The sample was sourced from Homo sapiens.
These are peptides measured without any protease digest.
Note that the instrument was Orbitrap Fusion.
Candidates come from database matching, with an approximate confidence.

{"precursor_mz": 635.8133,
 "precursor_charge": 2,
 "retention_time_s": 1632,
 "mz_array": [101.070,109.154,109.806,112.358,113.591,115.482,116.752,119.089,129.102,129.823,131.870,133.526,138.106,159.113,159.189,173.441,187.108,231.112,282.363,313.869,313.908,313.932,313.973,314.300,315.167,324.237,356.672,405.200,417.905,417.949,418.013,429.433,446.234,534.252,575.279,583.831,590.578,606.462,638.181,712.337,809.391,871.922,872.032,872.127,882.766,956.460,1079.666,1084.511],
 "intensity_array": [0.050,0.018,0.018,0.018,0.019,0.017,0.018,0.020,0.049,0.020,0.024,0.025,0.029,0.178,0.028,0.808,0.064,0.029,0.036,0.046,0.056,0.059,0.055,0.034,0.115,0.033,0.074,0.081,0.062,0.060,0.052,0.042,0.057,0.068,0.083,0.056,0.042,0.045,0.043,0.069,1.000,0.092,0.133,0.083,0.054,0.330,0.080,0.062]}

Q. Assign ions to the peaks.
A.
  101.070 immonium Q
  159.113 a(2)+
  187.108 b(2)+
  315.167 b(3)+
  356.672 y(6)++
  405.200 y(7)++
  446.234 y(4)+
  534.252 y(9)-NH3++
  575.279 y(5)+
  712.337 y(6)+
  809.391 y(7)+
  956.460 y(8)+
  1084.511 y(9)+

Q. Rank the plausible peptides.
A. {"SVQFPHESSPR": "99%"}

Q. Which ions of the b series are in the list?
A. b2 and b3.

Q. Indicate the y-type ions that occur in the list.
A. y4, y5, y6, y7, y8 and y9.

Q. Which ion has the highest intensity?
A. mz=809.391; ion=y(7)+; description=the last 7 residues (PHESSPR), charge 1+

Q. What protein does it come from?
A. MAP kinase-activated protein kinase 5 (MAPKAPK5, Q8IW41), residues 85 to 95.